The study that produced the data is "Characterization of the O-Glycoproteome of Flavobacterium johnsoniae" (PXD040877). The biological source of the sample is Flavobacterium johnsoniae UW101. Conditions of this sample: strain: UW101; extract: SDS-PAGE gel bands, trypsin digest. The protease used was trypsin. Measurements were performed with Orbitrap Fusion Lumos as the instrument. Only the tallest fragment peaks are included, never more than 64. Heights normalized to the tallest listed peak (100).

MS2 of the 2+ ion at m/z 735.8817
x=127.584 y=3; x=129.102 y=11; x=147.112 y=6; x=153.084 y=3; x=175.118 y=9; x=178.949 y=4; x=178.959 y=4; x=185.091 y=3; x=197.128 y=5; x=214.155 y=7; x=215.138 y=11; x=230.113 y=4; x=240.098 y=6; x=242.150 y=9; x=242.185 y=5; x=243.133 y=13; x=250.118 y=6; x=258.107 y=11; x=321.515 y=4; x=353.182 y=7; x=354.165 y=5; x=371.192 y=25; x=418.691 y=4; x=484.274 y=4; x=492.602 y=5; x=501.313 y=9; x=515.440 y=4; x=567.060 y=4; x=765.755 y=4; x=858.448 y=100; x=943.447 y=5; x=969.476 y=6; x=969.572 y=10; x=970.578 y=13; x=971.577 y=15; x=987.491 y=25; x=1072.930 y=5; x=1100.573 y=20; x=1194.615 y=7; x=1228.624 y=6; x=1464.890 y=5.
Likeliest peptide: LEQLEPMEVVQR
P(correct): 99%
Lower-ranked matches: none found
PTMs: none | Chemical formula: C63H107N17O21S | Matched intensity: 67% | Backbone bonds with an ion: 6 of 11 | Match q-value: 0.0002 | Protein's organism: Flavobacterium johnsoniae
Explained peaks: 175.118 y1, 214.155 internal-QL-CO, 215.138 a2, 230.113 internal-EQ-CO, 240.098 internal-EQ-H2O, 242.150 internal-QL, 243.133 b2, 258.107 internal-EQ, 353.182 b3-H2O, 354.165 b3-NH3, 371.192 b3, 484.274 b4, 501.313 y4, 858.448 y7, 969.476 y8-H2O, 987.491 y8, 1100.573 y9, 1228.624 y10